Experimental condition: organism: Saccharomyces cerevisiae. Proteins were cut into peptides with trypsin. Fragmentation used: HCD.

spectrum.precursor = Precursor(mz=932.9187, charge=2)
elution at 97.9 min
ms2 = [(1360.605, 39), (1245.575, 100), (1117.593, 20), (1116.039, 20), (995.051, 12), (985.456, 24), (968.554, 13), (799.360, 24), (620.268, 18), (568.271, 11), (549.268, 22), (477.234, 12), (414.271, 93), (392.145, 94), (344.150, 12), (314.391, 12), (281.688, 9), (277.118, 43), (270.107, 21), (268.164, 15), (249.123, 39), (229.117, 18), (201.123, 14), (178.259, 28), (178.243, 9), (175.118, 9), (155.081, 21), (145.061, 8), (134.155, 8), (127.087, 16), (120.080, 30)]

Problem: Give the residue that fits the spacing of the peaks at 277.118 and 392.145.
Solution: gap=115.027; residue=aspartate (D); residue mass=115.027

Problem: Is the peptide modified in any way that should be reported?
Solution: No, there is none to report.

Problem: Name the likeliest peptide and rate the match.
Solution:
1) FEDIDPYSVSYTWDK - firm

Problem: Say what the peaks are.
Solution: 549.27 -> y4+, 799.36 -> y6+, 985.46 -> y8+, 1245.58 -> y10+, 1360.61 -> y11+, 277.12 -> b2+, 392.15 -> b3+, 249.12 -> a2+, 201.12 -> internal DI-CO, 229.12 -> internal DI, 120.08 -> imm F

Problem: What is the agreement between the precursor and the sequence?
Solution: theoretical_mz=932.9174; error=+1.4 ppm.

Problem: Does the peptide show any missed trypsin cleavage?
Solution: None were missed.